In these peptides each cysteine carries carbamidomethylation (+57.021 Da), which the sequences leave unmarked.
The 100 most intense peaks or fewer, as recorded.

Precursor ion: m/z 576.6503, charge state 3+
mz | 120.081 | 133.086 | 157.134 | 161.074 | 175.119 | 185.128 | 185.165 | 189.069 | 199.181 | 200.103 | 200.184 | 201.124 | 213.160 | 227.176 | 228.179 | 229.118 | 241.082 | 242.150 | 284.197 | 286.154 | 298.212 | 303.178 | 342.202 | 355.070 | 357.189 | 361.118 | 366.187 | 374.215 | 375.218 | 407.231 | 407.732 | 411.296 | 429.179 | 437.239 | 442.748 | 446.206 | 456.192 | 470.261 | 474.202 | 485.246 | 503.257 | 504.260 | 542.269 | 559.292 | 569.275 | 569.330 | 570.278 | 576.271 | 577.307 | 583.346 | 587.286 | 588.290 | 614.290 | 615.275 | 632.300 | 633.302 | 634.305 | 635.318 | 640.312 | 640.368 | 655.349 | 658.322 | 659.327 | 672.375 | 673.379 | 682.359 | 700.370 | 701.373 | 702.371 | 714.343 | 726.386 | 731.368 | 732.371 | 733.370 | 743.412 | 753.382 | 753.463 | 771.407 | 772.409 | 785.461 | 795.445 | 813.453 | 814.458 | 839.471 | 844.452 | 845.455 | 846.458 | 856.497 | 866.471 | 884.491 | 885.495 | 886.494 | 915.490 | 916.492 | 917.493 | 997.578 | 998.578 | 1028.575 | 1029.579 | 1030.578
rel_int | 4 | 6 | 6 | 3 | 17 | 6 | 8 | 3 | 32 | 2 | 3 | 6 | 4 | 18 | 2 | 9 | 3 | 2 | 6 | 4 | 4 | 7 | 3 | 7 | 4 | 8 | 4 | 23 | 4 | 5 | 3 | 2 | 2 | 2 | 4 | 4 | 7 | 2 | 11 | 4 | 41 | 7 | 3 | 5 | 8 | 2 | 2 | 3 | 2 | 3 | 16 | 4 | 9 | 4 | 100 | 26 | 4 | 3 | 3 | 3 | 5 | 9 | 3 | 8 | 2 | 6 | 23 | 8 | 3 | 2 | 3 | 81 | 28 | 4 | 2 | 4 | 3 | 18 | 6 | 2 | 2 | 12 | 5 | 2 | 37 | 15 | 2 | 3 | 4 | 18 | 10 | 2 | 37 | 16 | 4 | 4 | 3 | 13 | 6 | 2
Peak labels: y1 +R = 175.119 | y2 +Q = 303.178 | y3 +A = 374.215 | y4 +E = 503.257 | y5 +E = 632.300 | y6 +V = 731.368 | y6(2+) = 366.187 | y7 +L = 844.452 | y8 +A = 915.490 | y9 +L = 1028.575 | b2 +IL = 227.176 | b3 +G = 284.197 | b6 +MGD = 587.286 | b7 +I = 700.370 | b8 +L = 813.453 | b9 +A = 884.491 | b10 +L = 997.578 | y2-NH3 = 286.154 | y3-NH3 = 357.189 | y4-H2O = 485.246 | y5-H2O = 614.290 | y5-NH3 = 615.275 | y6-NH3 = 714.343 | b6-H2O = 569.275 | b7-H2O = 682.359 | b8-H2O = 795.445 | a2 = 199.181 | a6 = 559.292 | a7 = 672.375 | a8 = 785.461 | a9 = 856.497 | internal LA-CO = 157.134 | internal GM-CO = 161.074 | internal LA = 185.128 | internal LV-CO = 185.165 | internal GM = 189.069 | internal AQ = 200.103 | internal DI-CO = 201.124 | internal LV = 213.160 | internal DI = 229.118 | internal ILA = 298.212 | internal DIL = 342.202 | internal GMGD = 361.118 | internal ILAL = 411.296 | a2+i = 200.184 | b2+i = 228.179 | y3+i = 375.218 | y4+i = 504.260 | b6-H2O+i = 570.278 | b6+i = 588.290 | y5+i = 633.302 | y5+2i = 634.305 | a7+i = 673.379 | b7+i = 701.373 | b7+2i = 702.371 | y6+i = 732.371 | y6+2i = 733.370 | b8+i = 814.458 | y7+i = 845.455 | y7+2i = 846.458 | b9+i = 885.495 | b9+2i = 886.494 | y8+i = 916.492 | y8+2i = 917.493 | b10+i = 998.578 | y9+i = 1029.579 | y9+2i = 1030.578
Putative peptide: ILGMGDILALVEEAQR
Match probability: 0.99
Error: +0.2 ppm | Matched intensity: 85% | Protein match: Signal recognition particle protein (ffh, Q0K6Q5) | Position in protein: 302-317 | Species: Cupriavidus necator | Neutral mass: 1726.929 Da | Residues whose order the peaks leave open: M4-D6

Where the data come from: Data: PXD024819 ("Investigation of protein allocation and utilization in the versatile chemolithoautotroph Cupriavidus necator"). The origin of the sample is Cupriavidus necator H16. The digesting enzyme was trypsin. Measured on Q Exactive HF (HCD).